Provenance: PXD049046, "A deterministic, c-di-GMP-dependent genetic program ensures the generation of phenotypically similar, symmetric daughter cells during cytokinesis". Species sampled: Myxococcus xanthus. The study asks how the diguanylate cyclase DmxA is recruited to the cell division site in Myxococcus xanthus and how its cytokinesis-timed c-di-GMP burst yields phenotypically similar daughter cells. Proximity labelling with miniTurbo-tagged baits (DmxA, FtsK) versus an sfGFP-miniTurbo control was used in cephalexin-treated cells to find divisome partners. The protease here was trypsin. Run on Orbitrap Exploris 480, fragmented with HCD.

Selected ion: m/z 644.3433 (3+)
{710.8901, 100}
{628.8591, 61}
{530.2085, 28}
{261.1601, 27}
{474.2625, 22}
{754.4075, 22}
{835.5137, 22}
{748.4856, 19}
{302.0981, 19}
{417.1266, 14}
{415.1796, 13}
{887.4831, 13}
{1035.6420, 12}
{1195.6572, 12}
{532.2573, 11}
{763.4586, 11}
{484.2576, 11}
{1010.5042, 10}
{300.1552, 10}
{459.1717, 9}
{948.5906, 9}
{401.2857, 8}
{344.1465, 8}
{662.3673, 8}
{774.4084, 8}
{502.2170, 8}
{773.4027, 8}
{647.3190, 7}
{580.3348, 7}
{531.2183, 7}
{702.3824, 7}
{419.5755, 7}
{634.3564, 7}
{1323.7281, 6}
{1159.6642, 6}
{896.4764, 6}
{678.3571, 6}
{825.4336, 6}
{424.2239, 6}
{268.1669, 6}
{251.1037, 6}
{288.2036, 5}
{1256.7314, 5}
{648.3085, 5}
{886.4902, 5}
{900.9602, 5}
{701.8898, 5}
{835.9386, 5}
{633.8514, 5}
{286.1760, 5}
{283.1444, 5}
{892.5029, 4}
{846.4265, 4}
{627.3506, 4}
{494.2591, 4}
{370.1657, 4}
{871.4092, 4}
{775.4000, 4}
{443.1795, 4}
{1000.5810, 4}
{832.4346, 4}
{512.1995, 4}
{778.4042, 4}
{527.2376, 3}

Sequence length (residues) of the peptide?
Residues: 17.

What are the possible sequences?
LFYSPGAC[Carbamidomethyl]SLSPHIILR, probability 0.99

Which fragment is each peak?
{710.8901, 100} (y13^2)
{628.8591, 61} (?)
{530.2085, 28} (?)
{261.1601, 27} (b2)
{474.2625, 22} (?)
{754.4075, 22} (y14^2)
{835.5137, 22} (y7)
{748.4856, 19} (y6)
{302.0981, 19} (?)
{417.1266, 14} (?)
{415.1796, 13} (?)
{887.4831, 13} (?)
{1035.6420, 12} (y9)
{1195.6572, 12} (y10)
{532.2573, 11} (?)
{763.4586, 11} (?)
{484.2576, 11} (?)
{1010.5042, 10} (?)
{300.1552, 10} (?)
{459.1717, 9} (?)
{948.5906, 9} (y8)
{401.2857, 8} (y3)
{344.1465, 8} (?)
{662.3673, 8} (y12^2)
{774.4084, 8} (?)
{502.2170, 8} (?)
{773.4027, 8} (?)
{647.3190, 7} (b6-18)
{580.3348, 7} (?)
{531.2183, 7} (?)
{702.3824, 7} (y13-17^2)
{419.5755, 7} (?)
{634.3564, 7} (y11^2 iso1)
{1323.7281, 6} (y12)
{1159.6642, 6} (?)
{896.4764, 6} (?)
{678.3571, 6} (?)
{825.4336, 6} (?)
{424.2239, 6} (b3)
{268.1669, 6} (?)
{251.1037, 6} (internal YS)
{288.2036, 5} (y2)
{1256.7314, 5} (?)
{648.3085, 5} (?)
{886.4902, 5} (?)
{900.9602, 5} (y16-17^2)
{701.8898, 5} (y13-18^2)
{835.9386, 5} (y15^2)
{633.8514, 5} (y11^2)
{286.1760, 5} (?)
{283.1444, 5} (?)
{892.5029, 4} (?)
{846.4265, 4} (?)
{627.3506, 4} (?)
{494.2591, 4} (?)
{370.1657, 4} (?)
{871.4092, 4} (?)
{775.4000, 4} (?)
{443.1795, 4} (?)
{1000.5810, 4} (?)
{832.4346, 4} (?)
{512.1995, 4} (?)
{778.4042, 4} (?)
{527.2376, 3} (?)

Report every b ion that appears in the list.
b2 and b3.

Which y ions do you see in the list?
y2, y3, y6, y7, y8, y9, y10, y11, y12, y13, y14 and y15.

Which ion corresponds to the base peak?
That's y13^2 at m/z 710.8901, in other words the last 13 residues (PGACSLSPHIILR), charge 2+.